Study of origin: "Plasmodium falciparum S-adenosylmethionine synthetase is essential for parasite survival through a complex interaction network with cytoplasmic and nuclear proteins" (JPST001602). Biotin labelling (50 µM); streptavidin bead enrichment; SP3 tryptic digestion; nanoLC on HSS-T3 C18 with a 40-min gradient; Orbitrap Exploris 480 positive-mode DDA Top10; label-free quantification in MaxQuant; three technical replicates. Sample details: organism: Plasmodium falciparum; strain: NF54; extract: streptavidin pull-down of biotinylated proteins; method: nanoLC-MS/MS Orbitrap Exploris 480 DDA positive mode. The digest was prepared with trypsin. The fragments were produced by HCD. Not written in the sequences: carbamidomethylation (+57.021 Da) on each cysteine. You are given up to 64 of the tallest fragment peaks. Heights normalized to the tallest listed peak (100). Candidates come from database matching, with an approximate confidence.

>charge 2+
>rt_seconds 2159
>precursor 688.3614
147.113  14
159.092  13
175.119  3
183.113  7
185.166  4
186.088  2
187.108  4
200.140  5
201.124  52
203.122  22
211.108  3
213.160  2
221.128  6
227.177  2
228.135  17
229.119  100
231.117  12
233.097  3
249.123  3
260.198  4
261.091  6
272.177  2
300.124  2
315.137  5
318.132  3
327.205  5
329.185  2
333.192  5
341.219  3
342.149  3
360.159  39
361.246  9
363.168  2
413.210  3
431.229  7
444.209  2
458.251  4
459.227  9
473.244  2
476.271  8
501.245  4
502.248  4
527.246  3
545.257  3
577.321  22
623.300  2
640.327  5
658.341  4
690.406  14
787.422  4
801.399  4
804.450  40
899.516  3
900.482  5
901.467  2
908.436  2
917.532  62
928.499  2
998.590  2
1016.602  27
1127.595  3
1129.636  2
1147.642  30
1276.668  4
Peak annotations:
175.119: y1
801.399: y6
1127.595: y9
249.123: b2
363.168: b3
459.227: b4-NH3
221.128: a2
Potential peptides:
  TFNLVNIFHDR (probable)
Elemental formula: C63H94N18O17
Calculated mass: 1374.7044 Da
Cleavages seen: 4 of 10
Residues whose order the peaks leave open: T1-F2, L4-V5, N6-D10
Further peaks fit a co-eluting peptide: VEMVINITDTLK (2+), giving y1 147.113, b2 229.119, y2 260.198, b3 360.159, y3 361.246, y4 476.271, y5 577.321, y6 690.406, y7 804.450, b8 900.482, y8 917.532, y9 1016.602, y10 1147.642